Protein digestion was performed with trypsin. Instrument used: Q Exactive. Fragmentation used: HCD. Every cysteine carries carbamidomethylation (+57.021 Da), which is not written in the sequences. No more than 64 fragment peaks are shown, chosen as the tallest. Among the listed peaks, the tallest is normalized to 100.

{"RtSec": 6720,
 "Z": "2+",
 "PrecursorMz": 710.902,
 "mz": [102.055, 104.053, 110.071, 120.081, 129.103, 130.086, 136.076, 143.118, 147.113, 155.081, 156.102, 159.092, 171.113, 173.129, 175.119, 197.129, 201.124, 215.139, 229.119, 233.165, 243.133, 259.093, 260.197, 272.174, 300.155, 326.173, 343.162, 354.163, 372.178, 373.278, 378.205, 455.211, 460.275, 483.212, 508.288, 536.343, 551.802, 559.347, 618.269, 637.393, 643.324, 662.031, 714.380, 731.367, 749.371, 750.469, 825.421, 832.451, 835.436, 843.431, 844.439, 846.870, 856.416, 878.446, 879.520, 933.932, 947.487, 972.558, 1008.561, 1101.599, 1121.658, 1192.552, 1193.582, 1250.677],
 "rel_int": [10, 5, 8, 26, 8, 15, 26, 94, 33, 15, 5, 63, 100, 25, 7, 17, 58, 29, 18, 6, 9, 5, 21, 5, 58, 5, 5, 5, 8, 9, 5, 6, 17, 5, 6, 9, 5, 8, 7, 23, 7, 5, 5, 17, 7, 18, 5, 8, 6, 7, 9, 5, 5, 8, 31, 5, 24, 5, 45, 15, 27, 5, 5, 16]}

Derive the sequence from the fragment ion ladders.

Converting the precursor at m/z 710.902 (2+) to neutral mass gives 1419.789 Da.

y series, read from the C-terminus, beginning at water plus a proton (19.018):
y1 147.113: +128.095 = K
y2 260.197: +113.084 = L/I
y3 373.278: +113.081 = L/I
y4 536.343: +163.065 = Y
y5 637.393: +101.050 = T
y6 750.469: +113.076 = L/I
y7 879.520: +129.051 = E
y8 1008.561: +129.041 = E
y10 1250.677: +242.116 = a mass that would fit E + L/I, or N + Q
Taking the last y ion from MH+ leaves 170.12 = a mass that would fit A + V, or G + L/I

b ladder, read from the N-terminal end, beginning with a proton (1.007):
b2 171.113: +170.106 = a mass that would fit A + V, or G + L/I
b3 300.155: +129.042 = E

b 300.155 plus y 1008.561 differs from the neutral mass plus two protons by 113.09 = L/I

From these steps alone: [gap 170.106]ELEELTYLLK. L = Leu or Ile.

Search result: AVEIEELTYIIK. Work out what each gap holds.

The gap of 170.106 is AV, calculated 170.106.
Calculated mass 1419.786 Da; observed 1419.789 Da.

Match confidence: 99%
Fragment assignments: imm E = 102.06, y1-H2O = 129.10, y1-NH3 = 130.09, imm Y = 136.08, a2 = 143.12, y1 = 147.11, b2 = 171.11, int. LT-H2O = 197.13, int. VE-CO = 201.12, int. LT = 215.14, int. VE = 229.12, int. EI = 243.13, int. EE = 259.09, y2 = 260.20, b3 = 300.16, int. EIE-H2O = 354.16, int. EIE = 372.18, y3 = 373.28, y4 = 536.34, y5 = 637.39, y6 = 750.47, y7 = 879.52, y8 = 1008.56, y10 = 1250.68